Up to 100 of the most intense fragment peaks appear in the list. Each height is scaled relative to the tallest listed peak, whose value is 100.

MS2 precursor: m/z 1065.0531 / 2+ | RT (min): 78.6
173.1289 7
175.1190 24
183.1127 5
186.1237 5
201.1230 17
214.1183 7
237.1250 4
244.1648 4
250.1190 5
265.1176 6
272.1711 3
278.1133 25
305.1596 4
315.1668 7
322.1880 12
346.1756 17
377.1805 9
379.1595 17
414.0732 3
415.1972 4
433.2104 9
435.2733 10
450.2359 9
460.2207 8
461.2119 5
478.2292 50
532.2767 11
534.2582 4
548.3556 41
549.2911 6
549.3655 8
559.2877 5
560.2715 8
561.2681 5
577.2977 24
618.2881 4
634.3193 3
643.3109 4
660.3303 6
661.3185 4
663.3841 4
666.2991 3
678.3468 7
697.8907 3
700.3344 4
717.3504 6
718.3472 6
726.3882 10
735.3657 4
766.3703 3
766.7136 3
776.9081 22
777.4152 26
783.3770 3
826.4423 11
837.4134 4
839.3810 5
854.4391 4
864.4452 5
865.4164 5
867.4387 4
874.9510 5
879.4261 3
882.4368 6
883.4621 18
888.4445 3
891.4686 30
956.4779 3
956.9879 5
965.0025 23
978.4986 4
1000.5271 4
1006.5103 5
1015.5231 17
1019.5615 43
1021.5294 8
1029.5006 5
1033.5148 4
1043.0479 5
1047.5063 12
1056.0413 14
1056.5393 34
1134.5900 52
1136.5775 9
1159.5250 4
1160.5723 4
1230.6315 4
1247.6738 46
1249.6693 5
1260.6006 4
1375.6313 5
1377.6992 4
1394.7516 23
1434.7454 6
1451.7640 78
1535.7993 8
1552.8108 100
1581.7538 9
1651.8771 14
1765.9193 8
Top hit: VTYNVTGFIDKNNDLLFR, 99%
Theoretical neutral mass: 2128.0953 Da; Error: -1.7 ppm; Explained intensity: 84%; Bonds covered: 16 of 17; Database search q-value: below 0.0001; Source protein: Unconventional myosin-Ia (Myo1a, O88329); Location: 512-529; Species: Mus musculus; Neutral mass: 2128.092 Da
Peak labels: y1 (175.12); y2 (322.19); y3 (435.27); y4 (548.36); y5 (663.38); y7 (891.47); y8 (1019.56); y9 (1134.59); y10 (1247.67); y11 (1394.75); y12 (1451.76); y12^2 (726.39); y13 (1552.81); y13^2 (776.91); y14 (1651.88); y14^2 (826.44); y15 (1765.92); y15^2 (883.46); y16^2 (965.00); y17^2 (1015.52); b2 (201.12); b4 (478.23); b5 (577.30); b6 (678.35); b7 (735.37); b8 (882.44); b14 (1581.75); y2-17 (305.16); y12-17 (1434.75); y13-17 (1535.80); y15-17^2 (874.95); y16-17^2 (956.48); y17-18^2 (1006.51); b2-18 (183.11); b3-18 (346.18); b4-18 (460.22); b5-18 (559.29); b5-17 (560.27); b6-18 (660.33); b6-17 (661.32); b7-18 (717.35); b7-17 (718.35); b8-17 (865.42); b9-17 (978.50); a2 (173.13); a4 (450.24); a8 (854.44); parent-18^2 (1056.04); parent-17^2 (1056.54); internal-NV-28 (186.12); internal-NV (214.12); internal-TY-28 (237.13); internal-YN-28 (250.12); internal-TY (265.12); internal-YN (278.11); internal-NVT (315.17); internal-YNV (377.18); internal-TYN (379.16); internal-GFID (433.21); y13^2 iso1 (777.42); y16-17^2 iso1 (956.99)

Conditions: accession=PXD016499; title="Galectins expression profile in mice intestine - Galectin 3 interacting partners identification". The sample is from Mus musculus. Proteins were proteolysed with trypsin. Fragment ions were generated by HCD.